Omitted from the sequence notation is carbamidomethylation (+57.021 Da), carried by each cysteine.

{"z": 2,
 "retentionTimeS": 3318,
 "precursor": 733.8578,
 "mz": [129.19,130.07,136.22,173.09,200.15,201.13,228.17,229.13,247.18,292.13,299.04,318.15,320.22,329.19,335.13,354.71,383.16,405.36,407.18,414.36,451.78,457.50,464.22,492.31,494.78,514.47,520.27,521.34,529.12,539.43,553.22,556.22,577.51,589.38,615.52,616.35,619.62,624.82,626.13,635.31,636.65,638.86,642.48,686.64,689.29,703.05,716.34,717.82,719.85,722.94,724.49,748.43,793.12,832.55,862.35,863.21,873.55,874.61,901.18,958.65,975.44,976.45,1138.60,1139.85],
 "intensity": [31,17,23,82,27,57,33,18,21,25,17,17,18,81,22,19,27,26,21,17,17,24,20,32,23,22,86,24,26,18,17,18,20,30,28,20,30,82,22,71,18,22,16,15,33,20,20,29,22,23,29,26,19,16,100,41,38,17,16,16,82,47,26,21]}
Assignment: SIQYLNLDGQCR
Probability: 99%
Monoisotopic mass: 1465.6984 Da | Precursor error: +1.8 ppm | Backbone bonds with an ion: 8 of 11 | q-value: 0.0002 | Neutral mass: 1465.701 Da | Order taken from the database: S1-I2, G9-Q10, C11-R12
Fragment matches:
mz,ion
335.13,y2
520.27,y4
635.31,y5
748.43,y6
862.35,y7
975.44,y8
1138.60,y9
201.13,b2
329.19,b3
492.31,b4
832.55,b7
318.15,y2-NH3
173.09,a2
464.22,a4
136.22,imm Y
521.34,y4 13C
863.21,y7 13C
976.45,y8 13C

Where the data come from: Sample organism: Methylorubrum extorquens PA1. Sample details: strain: PA1; material: bacterial cells. Peptides were generated by digestion with trypsin. Spectra from Orbitrap Fusion, fragmentation method HCD. Fragment m/z values are accurate only to about 0.5.